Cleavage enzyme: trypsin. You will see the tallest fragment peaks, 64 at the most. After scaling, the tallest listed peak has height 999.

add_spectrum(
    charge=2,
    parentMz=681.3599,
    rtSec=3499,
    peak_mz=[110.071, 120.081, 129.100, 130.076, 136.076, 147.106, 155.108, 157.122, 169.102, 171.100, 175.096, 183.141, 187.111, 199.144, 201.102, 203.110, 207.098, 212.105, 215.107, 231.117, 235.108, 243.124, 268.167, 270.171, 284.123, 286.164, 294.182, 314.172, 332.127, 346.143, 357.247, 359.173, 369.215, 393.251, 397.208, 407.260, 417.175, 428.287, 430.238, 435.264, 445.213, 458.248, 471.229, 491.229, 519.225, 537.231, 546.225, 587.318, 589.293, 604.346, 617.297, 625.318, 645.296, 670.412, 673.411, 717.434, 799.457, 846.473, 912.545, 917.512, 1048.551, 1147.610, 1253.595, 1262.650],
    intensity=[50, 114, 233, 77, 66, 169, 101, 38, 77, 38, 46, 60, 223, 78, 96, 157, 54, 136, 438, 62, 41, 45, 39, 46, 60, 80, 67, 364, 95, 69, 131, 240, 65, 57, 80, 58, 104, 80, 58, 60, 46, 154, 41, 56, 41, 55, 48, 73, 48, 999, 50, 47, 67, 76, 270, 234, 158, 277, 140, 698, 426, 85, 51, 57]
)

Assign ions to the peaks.
393.251 is y3 +FVK; 604.346 is y5 +PN; 717.434 is y6 +I; 846.473 is y7 +E; 917.512 is y8 +A; 1048.551 is y9 +M; 1147.610 is y10 +V; 1262.650 is y11 +D; 215.107 is b2 +VD; 314.172 is b3 +V; 445.213 is b4 +M; 645.296 is b6 +AE; 587.318 is y5-NH3; 187.111 is a2; 617.297 is a6; 212.105 is int. PN; 231.117 is int. VM; 332.127 is int. MAE; 346.143 is int. DVM; 359.173 is int. PNF; 120.081 is imm F

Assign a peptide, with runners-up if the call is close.
VDVMAEIPNFVK, 0.99

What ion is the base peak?
m/z 604.346 represents y5, namely the last 5 residues (PNFVK), charge 1+.

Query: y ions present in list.
y3, y5, y6, y7, y8, y9, y10 and y11.